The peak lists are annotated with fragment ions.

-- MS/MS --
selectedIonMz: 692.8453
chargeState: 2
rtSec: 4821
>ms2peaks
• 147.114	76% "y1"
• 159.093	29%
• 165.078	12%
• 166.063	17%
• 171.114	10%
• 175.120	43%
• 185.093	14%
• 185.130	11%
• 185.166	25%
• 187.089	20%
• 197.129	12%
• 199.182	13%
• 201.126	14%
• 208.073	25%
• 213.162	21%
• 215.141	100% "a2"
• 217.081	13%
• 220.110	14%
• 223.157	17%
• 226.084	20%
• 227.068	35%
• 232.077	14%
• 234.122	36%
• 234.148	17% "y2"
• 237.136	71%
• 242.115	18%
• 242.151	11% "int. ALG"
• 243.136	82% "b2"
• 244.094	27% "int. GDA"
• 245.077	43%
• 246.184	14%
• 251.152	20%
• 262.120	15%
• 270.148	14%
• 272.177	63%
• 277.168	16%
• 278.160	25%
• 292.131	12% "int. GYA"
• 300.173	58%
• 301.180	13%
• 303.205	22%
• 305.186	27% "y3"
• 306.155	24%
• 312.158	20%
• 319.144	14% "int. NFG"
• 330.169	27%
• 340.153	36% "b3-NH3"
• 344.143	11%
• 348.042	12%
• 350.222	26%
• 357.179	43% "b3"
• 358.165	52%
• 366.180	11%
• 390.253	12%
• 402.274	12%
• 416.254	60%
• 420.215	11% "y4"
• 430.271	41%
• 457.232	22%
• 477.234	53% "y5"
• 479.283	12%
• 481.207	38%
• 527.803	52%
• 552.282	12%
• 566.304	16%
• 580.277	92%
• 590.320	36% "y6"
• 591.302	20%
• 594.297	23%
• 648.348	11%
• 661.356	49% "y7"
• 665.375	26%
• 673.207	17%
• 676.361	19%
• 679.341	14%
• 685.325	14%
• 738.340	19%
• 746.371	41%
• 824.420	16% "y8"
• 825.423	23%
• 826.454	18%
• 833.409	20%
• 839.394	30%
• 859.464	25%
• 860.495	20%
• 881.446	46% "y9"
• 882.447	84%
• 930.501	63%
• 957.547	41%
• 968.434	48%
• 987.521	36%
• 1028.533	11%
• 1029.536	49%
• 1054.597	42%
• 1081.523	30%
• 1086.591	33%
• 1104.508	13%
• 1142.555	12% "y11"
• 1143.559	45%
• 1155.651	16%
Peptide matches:
* LENFGYALGDASK [firm, 99%]
PTMs: none
Theoretical neutral mass: 1383.6670 Da
Matched intensity: 23%
Protein: protein-serine/threonine phosphatase (101745024, A0A8R2CAB1)
Protein positions: 66-78
Taxon: Bombyx mori
Order taken from the database: L1-E2

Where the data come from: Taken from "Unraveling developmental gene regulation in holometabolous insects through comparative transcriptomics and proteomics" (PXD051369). Biological source: Bombyx mori. Conditions of this sample: material: whole animal; time: egg, freshly laid (white); stage: egg. enzyme=trypsin. Acquisition: HCD on Orbitrap Exploris 480.